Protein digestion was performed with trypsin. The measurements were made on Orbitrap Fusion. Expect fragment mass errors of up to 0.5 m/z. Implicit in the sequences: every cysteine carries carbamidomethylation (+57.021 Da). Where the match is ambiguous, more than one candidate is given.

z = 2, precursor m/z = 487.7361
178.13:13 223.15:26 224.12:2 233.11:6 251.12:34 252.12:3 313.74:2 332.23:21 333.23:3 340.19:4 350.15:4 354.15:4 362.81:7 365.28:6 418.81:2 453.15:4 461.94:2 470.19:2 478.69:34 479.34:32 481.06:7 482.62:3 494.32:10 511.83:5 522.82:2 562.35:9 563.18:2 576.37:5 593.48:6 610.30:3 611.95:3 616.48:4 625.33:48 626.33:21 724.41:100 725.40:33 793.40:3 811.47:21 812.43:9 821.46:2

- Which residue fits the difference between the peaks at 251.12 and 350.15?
  The separation is 99.03, consistent with valine (V) at residue mass 99.07.

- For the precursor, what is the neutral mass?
  By the relation M = (m/z − 1.00728) × 2, M is 973.458 Da.

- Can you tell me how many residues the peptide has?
  8 amino acid residues.

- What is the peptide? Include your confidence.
  1. YSVMEFAK 99%

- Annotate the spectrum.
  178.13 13 ?
223.15 26 a2
224.12 2 ?
233.11 6 b2-H2O
251.12 34 b2
252.12 3 ?
313.74 2 ?
332.23 21 b3-H2O
333.23 3 ?
340.19 4 ?
350.15 4 b3
354.15 4 ?
362.81 7 y6²⁺
365.28 6 y3
418.81 2 ?
453.15 4 ?
461.94 2 ?
470.19 2 ?
478.69 34 p-H2O²⁺
479.34 32 ?
481.06 7 ?
482.62 3 ?
494.32 10 y4
511.83 5 ?
522.82 2 ?
562.35 9 ?
563.18 2 ?
576.37 5 ?
593.48 6 ?
610.30 3 b5
611.95 3 ?
616.48 4 ?
625.33 48 y5
626.33 21 y5 iso1
724.41 100 y6
725.40 33 y6 iso1
793.40 3 y7-H2O
811.47 21 y7
812.43 9 y7 iso1
821.46 2 ?

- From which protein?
  3-dehydroquinate synthase (B2M23_04035, A0AAC9QSI9), residues 367 to 374 (other genes whose proteins hold it: 2).

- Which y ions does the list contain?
  y3, y4, y5, y6 and y7.

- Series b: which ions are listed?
  b2, b3 and b5.

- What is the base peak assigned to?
  The annotation at m/z 724.41 is y6, which stands for the last 6 residues (VMEFAK), charge 1+.